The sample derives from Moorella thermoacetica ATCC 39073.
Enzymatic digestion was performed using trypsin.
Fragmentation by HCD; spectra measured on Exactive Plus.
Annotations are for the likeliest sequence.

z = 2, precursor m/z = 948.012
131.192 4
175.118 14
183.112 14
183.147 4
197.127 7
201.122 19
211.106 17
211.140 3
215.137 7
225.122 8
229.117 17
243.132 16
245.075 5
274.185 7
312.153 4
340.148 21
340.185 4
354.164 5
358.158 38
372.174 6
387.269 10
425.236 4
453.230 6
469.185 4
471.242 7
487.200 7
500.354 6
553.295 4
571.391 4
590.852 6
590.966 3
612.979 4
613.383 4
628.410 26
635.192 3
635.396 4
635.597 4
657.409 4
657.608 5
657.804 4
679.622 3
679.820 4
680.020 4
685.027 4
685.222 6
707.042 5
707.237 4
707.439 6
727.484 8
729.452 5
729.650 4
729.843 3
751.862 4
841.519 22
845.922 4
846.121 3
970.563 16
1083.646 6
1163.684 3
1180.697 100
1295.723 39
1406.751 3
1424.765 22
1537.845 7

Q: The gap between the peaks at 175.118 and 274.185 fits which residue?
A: The two peaks differ by 99.067; this matches valine (V), residue mass 99.068.

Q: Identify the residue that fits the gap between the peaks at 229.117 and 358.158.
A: The difference is 129.041, which corresponds to glutamate (E), residue mass 129.043.

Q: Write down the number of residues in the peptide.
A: Its length is 17 residues.

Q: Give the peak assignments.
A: 175.12 [y1]; 274.19 [y2]; 387.27 [y3]; 500.35 [y4]; 571.39 [y5]; 628.41 [y6]; 727.48 [y7]; 841.52 [y8]; 970.56 [y9]; 1083.65 [y10]; 1180.70 [y11]; 590.85 [y11++]; 1295.72 [y12]; 1424.77 [y13]; 1537.85 [y14]; 229.12 [b2]; 358.16 [b3]; 471.24 [b4]; 1406.75 [y13-H2O]; 211.11 [b2-H2O]; 340.15 [b3-H2O]; 453.23 [b4-H2O]; 201.12 [a2]; 183.15 [internal PL-CO]; 211.14 [internal PL]; 215.14 [internal EL-CO]; 225.12 [internal EL-H2O]; 243.13 [internal EL]; 245.08 [internal ED]; 340.19 [internal PLE]; 354.16 [internal ELE-H2O]; 372.17 [internal ELE]; 487.20 [internal ELED]; 553.30 [internal PLENV]

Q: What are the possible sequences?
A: EVELEDPLENVGALLVR
Probability: 0.99

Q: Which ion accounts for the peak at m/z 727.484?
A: The m/z 727.484 peak is y7, meaning the last 7 residues (VGALLVR), charge 1+.